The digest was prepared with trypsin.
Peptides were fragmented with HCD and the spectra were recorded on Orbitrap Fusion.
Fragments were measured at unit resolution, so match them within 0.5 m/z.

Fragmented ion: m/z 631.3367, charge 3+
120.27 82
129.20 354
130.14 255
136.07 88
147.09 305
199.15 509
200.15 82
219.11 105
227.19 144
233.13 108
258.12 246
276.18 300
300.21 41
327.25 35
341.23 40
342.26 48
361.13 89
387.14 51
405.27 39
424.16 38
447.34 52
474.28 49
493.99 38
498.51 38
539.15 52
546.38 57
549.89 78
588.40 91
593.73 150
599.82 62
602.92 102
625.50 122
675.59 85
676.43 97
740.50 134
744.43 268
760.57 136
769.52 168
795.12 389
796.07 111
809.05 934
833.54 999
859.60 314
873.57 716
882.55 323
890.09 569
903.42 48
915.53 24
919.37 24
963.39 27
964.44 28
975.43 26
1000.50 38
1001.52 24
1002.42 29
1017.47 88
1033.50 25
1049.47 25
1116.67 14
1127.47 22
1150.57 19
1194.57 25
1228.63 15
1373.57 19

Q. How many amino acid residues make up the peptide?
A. Number of residues: 15.

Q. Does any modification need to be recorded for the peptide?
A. No, there is none to report.

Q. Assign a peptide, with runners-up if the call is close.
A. LLGEERPFRFIEEEK 0.99

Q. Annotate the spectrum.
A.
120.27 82 Imm-F
129.20 354 y1-H2O
130.14 255 ?
136.07 88 ?
147.09 305 y1
199.15 509 a2
200.15 82 ?
219.11 105 ?
227.19 144 b2
233.13 108 ?
258.12 246 y2-H2O
276.18 300 y2
300.21 41 ?
327.25 35 ?
341.23 40 ?
342.26 48 ?
361.13 89 ?
387.14 51 y3-H2O
405.27 39 y3
424.16 38 ?
447.34 52 ?
474.28 49 ?
493.99 38 y11^3
498.51 38 ?
539.15 52 ?
546.38 57 ?
549.89 78 ?
588.40 91 ?
593.73 150 y14^3
599.82 62 ?
602.92 102 ?
625.50 122 parent-H2O^3
675.59 85 y10^2
676.43 97 ?
740.50 134 y11^2
744.43 268 b12^2
760.57 136 ?
769.52 168 ?
795.12 389 ?
796.07 111 ?
809.05 934 b13^2
833.54 999 y13^2
859.60 314 ?
873.57 716 b14^2
882.55 323 ?
890.09 569 y14^2
903.42 48 ?
915.53 24 ?
919.37 24 ?
963.39 27 ?
964.44 28 ?
975.43 26 ?
1000.50 38 ?
1001.52 24 ?
1002.42 29 ?
1017.47 88 ?
1033.50 25 ?
1049.47 25 ?
1116.67 14 ?
1127.47 22 ?
1150.57 19 ?
1194.57 25 y9
1228.63 15 b10-NH3
1373.57 19 ?